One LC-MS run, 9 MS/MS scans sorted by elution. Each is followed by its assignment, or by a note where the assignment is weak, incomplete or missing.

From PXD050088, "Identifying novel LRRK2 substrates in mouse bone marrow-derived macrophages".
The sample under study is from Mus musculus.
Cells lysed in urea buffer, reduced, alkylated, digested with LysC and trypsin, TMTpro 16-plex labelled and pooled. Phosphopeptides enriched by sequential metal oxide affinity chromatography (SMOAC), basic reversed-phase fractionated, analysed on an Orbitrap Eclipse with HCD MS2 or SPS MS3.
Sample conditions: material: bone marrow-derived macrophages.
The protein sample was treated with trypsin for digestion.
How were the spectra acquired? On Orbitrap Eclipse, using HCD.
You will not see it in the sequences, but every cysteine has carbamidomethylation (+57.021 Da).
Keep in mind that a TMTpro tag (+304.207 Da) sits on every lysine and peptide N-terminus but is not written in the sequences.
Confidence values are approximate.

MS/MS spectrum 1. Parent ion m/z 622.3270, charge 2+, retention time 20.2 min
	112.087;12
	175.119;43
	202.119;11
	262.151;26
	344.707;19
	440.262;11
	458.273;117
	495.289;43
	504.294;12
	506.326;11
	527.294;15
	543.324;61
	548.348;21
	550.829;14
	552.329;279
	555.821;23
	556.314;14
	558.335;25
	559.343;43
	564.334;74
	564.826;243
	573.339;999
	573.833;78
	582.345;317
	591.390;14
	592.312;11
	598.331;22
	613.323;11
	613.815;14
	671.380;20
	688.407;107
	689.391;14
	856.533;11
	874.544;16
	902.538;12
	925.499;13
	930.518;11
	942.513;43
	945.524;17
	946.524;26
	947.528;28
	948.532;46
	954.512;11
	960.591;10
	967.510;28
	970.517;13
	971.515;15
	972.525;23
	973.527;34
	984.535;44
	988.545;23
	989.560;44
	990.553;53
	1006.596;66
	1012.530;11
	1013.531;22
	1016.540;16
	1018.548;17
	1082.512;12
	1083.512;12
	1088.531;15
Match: SRAS[Phospho]PVSR (prob. 98%)
Precursor error: -1.0 ppm; Taxon: Mus musculus; Residues whose order the peaks leave open: S1-R2, A3-S4, P5-V6
Peak annotations:
- 573.339: precursor-98^2+
- 458.273: y4
- 688.407: b4-98
- 175.119: y1
- 262.151: y2
- 598.331: y6-98
- 548.348: b2
- 344.707: b4-98^2+
- 527.294: y5-98
- 613.815: precursor-17^2+
- 591.390: a3
- 112.087: immonium R-17
- 440.262: y4-18
- 613.323: precursor-18^2+

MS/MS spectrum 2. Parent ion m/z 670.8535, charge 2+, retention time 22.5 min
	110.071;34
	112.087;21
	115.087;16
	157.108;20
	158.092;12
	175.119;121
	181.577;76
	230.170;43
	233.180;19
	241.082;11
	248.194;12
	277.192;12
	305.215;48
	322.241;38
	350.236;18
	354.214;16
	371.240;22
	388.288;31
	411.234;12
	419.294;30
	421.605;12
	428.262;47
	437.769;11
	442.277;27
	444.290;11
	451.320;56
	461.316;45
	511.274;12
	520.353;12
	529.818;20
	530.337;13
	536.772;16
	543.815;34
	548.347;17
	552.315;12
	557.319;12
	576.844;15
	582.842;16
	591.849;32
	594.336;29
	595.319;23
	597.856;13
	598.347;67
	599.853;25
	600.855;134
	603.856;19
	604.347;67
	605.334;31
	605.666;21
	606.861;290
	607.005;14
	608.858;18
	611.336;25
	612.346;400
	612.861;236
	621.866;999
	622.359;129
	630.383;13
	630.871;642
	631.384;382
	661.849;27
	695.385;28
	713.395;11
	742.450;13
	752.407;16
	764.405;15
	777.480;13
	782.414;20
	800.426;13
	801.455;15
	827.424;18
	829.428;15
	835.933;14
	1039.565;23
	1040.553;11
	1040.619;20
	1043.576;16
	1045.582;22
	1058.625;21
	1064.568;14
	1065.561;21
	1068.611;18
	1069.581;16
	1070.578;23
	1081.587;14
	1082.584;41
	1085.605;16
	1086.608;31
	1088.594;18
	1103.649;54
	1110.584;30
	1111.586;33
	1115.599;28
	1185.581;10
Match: RST[Phospho]PSGPVR (prob. 95%)
Precursor error: -0.7 ppm; Residues whose order the peaks leave open: P4-S5, P7-V8
Peak annotations:
- 621.866: precursor-98^2+
- 612.346: y6
- 631.384: b3-98
- 175.119: y1
- 305.215: whole tag
- 428.262: y4
- 461.316: b1
- 594.336: y6-18
- 695.385: y7-98
- 661.849: precursor-18^2+
- 595.319: y6-17
- 371.240: y3
- 112.087: immonium R-17
- 782.414: y8-98
- 157.108: y1-18
- 1068.611: b8-98
- 548.347: b2
- 354.214: y3-17
- 530.337: b2-18
- 158.092: y1-17
- 411.234: y4-17
- 520.353: a2

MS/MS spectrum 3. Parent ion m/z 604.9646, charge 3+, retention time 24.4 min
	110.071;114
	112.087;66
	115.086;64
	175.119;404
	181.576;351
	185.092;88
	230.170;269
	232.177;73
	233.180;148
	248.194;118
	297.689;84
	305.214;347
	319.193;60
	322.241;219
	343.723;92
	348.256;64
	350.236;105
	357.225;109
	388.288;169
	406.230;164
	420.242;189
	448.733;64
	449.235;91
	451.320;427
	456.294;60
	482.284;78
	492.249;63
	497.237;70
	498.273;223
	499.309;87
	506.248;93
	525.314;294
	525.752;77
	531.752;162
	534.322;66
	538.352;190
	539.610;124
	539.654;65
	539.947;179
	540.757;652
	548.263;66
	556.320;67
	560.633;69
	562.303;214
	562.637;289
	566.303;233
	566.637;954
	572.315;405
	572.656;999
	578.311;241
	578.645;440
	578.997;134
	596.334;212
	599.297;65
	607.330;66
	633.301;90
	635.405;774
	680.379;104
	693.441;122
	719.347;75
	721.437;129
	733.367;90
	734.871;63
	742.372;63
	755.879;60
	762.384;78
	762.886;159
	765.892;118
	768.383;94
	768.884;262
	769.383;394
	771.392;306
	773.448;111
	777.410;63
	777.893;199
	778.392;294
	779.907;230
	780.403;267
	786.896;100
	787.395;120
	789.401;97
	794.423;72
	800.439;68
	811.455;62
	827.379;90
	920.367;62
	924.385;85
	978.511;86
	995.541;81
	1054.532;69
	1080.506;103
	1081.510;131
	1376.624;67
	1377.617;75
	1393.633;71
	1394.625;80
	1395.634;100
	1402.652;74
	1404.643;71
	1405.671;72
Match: DRCSTSS[Phospho]PSK (prob. 75%) or DRCSTS[Phospho]SPSK (prob. 10%) or DRCS[Phospho]TSSPSK (prob. 5%) or DRCST[Phospho]SSPSK (prob. 5%)
The peaks do not settle the modification site.
Taxon: Mus musculus
Peak annotations for the leading candidate:
- 635.405: y3
- 540.757: b7-98^2+
- 451.320: y1
- 305.214: whole tag
- 538.352: y2
- 420.242: b1
- 1081.510: b7-98 M+1
- 1080.506: b7-98
- 506.248: b6^2+
- 719.347: b3-17
- 1377.617: y9-17 M+1
- 497.237: b6-18^2+
- 1376.624: y9-17
- 112.087: immonium R-17

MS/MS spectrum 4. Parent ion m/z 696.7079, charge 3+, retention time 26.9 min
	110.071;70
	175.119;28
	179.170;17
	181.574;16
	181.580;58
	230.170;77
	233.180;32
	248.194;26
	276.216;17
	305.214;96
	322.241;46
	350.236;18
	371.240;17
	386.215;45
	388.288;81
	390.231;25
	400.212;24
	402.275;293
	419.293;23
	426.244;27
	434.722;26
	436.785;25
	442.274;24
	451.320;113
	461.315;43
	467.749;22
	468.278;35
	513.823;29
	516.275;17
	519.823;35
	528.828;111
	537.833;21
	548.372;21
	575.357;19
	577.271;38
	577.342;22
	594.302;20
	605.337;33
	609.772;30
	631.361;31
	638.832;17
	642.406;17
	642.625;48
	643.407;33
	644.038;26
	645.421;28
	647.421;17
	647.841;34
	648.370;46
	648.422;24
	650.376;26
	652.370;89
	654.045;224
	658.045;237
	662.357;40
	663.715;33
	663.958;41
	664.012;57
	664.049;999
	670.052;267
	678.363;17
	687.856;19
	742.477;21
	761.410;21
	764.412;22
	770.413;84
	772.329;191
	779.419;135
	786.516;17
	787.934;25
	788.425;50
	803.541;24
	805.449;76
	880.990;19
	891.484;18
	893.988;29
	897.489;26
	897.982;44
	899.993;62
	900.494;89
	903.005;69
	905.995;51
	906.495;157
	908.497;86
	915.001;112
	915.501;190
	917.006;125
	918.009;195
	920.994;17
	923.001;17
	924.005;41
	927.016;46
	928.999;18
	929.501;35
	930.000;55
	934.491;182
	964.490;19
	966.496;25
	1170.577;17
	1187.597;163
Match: RNTEEPSS[Phospho]PVRK (prob. 98%)
Precursor error: -0.1 ppm; Taxon: Mus musculus; Residues whose order the peaks leave open: T3-E4, S7-S8, P9-R11
Peak annotations:
- 664.049: precursor-98^3+
- 402.275: y4^2+
- 934.491: b5
- 1187.597: b8-98
- 906.495: a5
- 451.320: y1
- 528.828: y7-98^2+
- 305.214: whole tag
- 770.413: b11-98^2+
- 805.449: b4
- 788.425: b4-17
- 461.315: b1
- 436.785: y5-98^2+
- 803.541: y4
- 467.749: b5^2+
- 594.302: b8-98^2+
- 575.357: b2
- 786.516: y4-17
- 516.275: b6^2+

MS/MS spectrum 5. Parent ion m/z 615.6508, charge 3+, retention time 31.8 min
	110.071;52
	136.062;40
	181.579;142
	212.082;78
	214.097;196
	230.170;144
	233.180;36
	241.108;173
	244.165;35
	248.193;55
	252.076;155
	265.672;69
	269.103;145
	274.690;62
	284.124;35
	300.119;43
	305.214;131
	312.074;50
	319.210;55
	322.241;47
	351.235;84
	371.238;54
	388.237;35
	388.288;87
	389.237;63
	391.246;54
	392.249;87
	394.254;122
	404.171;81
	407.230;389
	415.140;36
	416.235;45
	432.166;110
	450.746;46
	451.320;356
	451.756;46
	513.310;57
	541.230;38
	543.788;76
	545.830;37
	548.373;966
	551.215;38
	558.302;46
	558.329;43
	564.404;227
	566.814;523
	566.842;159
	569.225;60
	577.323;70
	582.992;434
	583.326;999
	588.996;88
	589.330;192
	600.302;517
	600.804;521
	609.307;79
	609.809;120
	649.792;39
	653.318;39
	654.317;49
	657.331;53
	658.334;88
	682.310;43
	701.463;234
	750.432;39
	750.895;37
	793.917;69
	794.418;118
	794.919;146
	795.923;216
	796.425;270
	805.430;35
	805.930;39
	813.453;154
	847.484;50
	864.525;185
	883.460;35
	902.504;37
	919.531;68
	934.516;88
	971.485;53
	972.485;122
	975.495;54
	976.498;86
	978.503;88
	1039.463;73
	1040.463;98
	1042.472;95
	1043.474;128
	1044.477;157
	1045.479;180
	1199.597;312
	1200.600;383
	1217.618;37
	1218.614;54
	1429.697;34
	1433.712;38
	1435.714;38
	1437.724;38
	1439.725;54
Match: S[Phospho]RPADSPSDPK (prob. 95%)
Precursor error: -1.1 ppm; Taxon: Mus musculus; Residues whose order the peaks leave open: S1-D5, S8-D9
Peak annotations:
- 548.373: y2
- 600.804: y9-17^2+
- 600.302: b9-98^2+
- 582.992: precursor-98^3+
- 407.230: b5-98^2+
- 1200.600: y9-17
- 451.320: y1
- 1199.597: b9-98
- 813.453: b5-98
- 305.214: whole tag
- 934.516: y6
- 265.672: b2-98^2+
- 274.690: y2^2+
- 847.484: y5
- 450.746: b6-98^2+
- 300.119: internal-DSP
- 750.432: y4
- 284.124: internal-PAD

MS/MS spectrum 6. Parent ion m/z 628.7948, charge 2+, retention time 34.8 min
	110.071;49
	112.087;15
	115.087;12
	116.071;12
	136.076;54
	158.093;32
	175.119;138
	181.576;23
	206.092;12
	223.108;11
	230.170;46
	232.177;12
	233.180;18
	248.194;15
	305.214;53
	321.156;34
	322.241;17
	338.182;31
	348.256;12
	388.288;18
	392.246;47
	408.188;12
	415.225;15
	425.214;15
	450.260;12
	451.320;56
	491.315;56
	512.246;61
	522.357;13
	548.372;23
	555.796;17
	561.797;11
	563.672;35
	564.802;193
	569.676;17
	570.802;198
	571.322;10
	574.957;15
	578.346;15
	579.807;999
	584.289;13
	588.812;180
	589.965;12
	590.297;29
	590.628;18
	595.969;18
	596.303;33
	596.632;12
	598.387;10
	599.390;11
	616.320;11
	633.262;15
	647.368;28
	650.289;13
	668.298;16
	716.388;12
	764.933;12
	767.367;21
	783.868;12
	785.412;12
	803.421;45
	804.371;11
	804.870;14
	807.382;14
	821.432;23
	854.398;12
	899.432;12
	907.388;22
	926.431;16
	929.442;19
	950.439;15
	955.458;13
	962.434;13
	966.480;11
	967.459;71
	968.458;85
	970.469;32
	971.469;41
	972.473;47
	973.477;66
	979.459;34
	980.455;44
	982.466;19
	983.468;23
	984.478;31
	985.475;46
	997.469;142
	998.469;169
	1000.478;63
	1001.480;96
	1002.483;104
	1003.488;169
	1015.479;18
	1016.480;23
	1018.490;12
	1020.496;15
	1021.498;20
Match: SVSS[Phospho]SSYR (prob. 95%)
Precursor error: -1.6 ppm; Taxon: Mus musculus; Residues whose order the peaks leave open: none
Peak annotations:
- 579.807: precursor-98^2+
- 175.119: y1
- 512.246: y4
- 491.315: b2
- 136.076: immonium Y
- 305.214: whole tag
- 392.246: b1
- 321.156: y2-17
- 158.093: y1-17
- 338.182: y2
- 647.368: b4-98
- 821.432: b6-98
- 767.367: y7-98
- 668.298: y6-98
- 578.346: b3
- 425.214: y3
- 112.087: immonium R-17
- 408.188: y3-17

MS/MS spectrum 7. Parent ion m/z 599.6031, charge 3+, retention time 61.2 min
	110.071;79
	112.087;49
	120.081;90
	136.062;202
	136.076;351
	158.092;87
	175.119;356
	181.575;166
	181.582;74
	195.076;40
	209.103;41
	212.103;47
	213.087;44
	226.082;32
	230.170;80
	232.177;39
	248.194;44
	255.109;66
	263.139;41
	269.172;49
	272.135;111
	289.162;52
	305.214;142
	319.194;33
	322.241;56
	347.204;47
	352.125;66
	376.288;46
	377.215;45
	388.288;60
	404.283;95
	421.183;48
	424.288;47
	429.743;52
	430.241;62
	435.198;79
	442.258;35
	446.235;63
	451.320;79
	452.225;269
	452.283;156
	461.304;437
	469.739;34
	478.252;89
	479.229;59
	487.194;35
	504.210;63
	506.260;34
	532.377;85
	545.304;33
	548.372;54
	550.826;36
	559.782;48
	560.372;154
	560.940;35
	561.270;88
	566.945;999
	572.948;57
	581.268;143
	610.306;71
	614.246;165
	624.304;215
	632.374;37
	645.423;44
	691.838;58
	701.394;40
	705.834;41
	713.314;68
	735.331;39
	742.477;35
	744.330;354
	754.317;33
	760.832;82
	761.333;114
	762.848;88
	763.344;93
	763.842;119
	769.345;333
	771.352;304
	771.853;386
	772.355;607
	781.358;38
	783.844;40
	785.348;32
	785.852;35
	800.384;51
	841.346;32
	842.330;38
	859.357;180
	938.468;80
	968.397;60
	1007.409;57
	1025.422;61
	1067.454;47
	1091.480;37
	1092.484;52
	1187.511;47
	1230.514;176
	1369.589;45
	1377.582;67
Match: FYS[Phospho]RDYEYNR (prob. 99%)
Precursor error: -0.9 ppm; Residues whose order the peaks leave open: Y2-R4
Peak annotations:
- 566.945: precursor-98^3+
- 175.119: y1
- 744.330: y5
- 136.076: immonium Y
- 452.225: y3
- 624.304: b7-98^2+
- 859.357: y6
- 452.283: b1
- 581.268: y4
- 305.214: whole tag
- 272.135: y2-17
- 120.081: immonium F
- 478.252: b5-98^2+
- 158.092: y1-17
- 435.198: y3-17
- 289.162: y2
- 112.087: immonium R-17
- 559.782: b6-98^2+
- 424.288: a1
- 705.834: b8-98^2+
- 842.330: y6-17
- 841.346: y6-18

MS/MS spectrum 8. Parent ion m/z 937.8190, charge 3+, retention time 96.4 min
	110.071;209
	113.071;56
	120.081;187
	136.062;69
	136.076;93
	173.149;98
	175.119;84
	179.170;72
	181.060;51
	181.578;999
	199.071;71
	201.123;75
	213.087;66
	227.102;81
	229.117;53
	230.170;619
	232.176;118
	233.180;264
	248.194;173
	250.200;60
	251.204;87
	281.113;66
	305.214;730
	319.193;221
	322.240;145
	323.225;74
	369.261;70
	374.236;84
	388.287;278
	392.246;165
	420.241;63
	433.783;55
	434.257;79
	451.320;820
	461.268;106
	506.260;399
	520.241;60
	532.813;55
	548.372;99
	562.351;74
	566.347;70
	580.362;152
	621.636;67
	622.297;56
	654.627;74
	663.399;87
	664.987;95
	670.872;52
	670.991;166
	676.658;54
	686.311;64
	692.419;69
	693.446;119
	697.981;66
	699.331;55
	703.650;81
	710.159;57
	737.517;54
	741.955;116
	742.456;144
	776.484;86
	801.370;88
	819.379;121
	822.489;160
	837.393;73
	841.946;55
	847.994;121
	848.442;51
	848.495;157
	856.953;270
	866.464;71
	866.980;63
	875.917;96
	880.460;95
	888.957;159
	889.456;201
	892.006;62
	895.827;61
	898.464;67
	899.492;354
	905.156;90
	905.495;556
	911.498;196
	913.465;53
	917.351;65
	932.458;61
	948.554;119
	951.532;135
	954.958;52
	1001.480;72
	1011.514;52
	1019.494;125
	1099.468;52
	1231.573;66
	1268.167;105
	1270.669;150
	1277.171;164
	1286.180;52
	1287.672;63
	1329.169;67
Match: SS[Phospho]GGEDLSPDVKEELEK (prob. 85%) or SSGGEDLS[Phospho]PDVKEELEK (prob. 10%) or S[Phospho]SGGEDLSPDVKEELEK (prob. 5%)
The peaks do not settle the modification site.
Precursor error: -2.0 ppm; Taxon: Mus musculus; Residues whose order the peaks leave open: S2-D6, L7-S8, P9-D10
Peak annotations for the leading candidate:
- 451.320: y1
- 305.214: whole tag
- 392.246: b1
- 822.489: y4
- 848.495: y9^2+ M+1
- 580.362: y2
- 742.456: y7^2+ M+1
- 951.532: y5
- 1019.494: b8-98
- 819.379: b6-98
- 847.994: y9^2+
- 693.446: y3
- 741.955: y7^2+
- 461.268: b2-98
- 905.156: precursor-98^3+
- 562.351: y2-18
- 692.419: y6^2+
- 1231.573: b10-98
- 917.351: b6
- 932.458: b7-98
- 1099.468: b8-18

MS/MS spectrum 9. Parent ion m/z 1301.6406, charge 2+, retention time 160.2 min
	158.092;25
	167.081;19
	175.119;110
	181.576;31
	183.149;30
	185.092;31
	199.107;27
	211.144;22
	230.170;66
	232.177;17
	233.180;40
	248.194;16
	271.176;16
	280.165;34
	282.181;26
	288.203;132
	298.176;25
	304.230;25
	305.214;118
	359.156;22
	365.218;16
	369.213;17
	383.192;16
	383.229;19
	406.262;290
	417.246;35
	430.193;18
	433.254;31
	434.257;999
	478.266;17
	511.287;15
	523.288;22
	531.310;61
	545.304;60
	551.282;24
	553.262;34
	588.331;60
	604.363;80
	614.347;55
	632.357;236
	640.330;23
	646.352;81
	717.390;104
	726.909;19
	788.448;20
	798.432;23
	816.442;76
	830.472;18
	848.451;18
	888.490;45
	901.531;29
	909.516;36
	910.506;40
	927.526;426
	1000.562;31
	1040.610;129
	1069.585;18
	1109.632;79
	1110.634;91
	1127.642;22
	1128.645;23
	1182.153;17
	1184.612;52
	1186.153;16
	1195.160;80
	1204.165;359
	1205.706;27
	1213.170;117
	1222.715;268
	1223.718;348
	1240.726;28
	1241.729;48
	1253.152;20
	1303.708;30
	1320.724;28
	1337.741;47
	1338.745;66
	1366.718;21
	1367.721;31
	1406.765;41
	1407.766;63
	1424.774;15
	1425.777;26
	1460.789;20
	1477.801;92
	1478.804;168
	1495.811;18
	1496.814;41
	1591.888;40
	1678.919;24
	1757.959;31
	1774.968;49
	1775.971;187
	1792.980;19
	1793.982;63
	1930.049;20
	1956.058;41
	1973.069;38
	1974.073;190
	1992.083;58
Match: EPTPSIAS[Phospho]DIS[Phospho]LPIATQELR (prob. 55%) or EPTPS[Phospho]IASDIS[Phospho]LPIATQELR (prob. 30%) or EPT[Phospho]PSIASDIS[Phospho]LPIATQELR (prob. 10%)
The peaks do not settle the modification site.
Taxon: Mus musculus
Peak annotations for the leading candidate:
- 434.257: b1
- 927.526: y8
- 1223.718: y11-98 M+1
- 406.262: a1
- 1222.715: y11-98
- 632.357: b3
- 288.203: y2
- 1040.610: y9
- 305.214: whole tag
- 175.119: y1
- 717.390: y6
- 1110.634: y10-98 M+1
- 646.352: y5
- 604.363: a3
- 1109.632: y10-98
- 816.442: b5
- 1338.745: y12-98 M+1
- 531.310: b2
- 545.304: y4
- 614.347: b3-18
- 1184.612: b9-98
- 1337.741: y12-98
- 910.506: y8-17
- 909.516: y8-18
- 417.246: y3
- 280.165: internal-PSI-18
- 1000.562: b7
- 185.092: internal-PS
- 183.149: internal-LP-28
- 199.107: internal-PT
- 282.181: internal-PIA
- 298.176: internal-PSI
- 158.092: y1-17
- 640.330: internal-PIATQE
- 798.432: b5-18
- 211.144: internal-LP
- 359.156: internal-TQE
- 788.448: a5
- 167.081: internal-PS-18
- 383.229: internal-PIAT
- 1069.585: b8-98
- 430.193: internal-ATQE
- 830.472: y7
- 369.213: internal-PSIA
- 271.176: y2-17
- 383.192: internal-PTPS
- 511.287: internal-PIATQ